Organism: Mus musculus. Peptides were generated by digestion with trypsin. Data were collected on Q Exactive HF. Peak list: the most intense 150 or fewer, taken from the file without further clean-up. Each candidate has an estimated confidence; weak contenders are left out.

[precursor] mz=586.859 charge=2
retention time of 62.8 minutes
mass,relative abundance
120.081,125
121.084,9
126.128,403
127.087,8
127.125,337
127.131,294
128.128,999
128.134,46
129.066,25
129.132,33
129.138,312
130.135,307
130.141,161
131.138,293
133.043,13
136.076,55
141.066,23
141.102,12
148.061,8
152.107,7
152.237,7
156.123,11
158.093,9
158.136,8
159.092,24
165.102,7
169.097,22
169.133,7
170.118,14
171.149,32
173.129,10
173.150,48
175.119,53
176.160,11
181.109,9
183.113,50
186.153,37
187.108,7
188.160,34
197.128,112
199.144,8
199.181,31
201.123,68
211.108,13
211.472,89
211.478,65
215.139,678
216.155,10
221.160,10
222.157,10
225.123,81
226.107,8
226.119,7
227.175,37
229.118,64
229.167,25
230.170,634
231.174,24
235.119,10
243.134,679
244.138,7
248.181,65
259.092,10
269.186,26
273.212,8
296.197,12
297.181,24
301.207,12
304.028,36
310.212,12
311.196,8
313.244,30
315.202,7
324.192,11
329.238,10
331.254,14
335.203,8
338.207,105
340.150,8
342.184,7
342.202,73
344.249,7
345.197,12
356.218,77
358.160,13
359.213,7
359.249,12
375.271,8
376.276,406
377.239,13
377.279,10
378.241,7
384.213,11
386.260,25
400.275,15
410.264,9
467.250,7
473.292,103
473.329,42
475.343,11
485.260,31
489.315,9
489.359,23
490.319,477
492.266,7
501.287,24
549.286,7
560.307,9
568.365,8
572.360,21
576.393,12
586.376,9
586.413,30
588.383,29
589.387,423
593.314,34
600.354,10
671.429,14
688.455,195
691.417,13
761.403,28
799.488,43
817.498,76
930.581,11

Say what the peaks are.
376.276 y1 | 490.319 y2 | 589.387 y3 | 688.455 y4 | 817.498 y5 | 930.581 y6 | 243.134 b2 | 356.218 b3 | 485.260 b4 | 359.249 y1-NH3 | 473.292 y2-NH3 | 572.360 y3-NH3 | 671.429 y4-NH3 | 799.488 y5-H2O | 225.123 b2-H2O | 338.207 b3-H2O | 467.250 b4-H2O | 215.139 a2 | 171.149 VV-CO internal | 199.144 VV internal | 199.181 LL-CO internal | 201.123 EV-CO internal | 211.108 EV-H2O internal | 227.175 LL internal | 229.118 EV internal | 324.192 LEV-H2O internal | 342.202 LEV internal | 230.170 whole tag | 126.128 reporter | 127.125 reporter | 127.131 reporter | 128.128 reporter | 128.134 reporter | 129.132 reporter | 129.138 reporter | 130.135 reporter | 130.141 reporter | 131.138 reporter | 231.174 whole tag iso1 | 244.138 b2 iso1 | 377.279 y1 iso1

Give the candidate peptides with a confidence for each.
1) ELLEVVNK(+229.16) (99%)

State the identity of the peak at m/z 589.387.
At m/z 589.387: y3, corresponding to the last 3 residues (VNK), charge 1+.

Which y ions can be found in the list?
y1, y2, y3, y4, y5 and y6.

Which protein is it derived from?
S-adenosylmethionine synthase isoform type-1 (Mat1a, Q91X83), residues 345 to 352.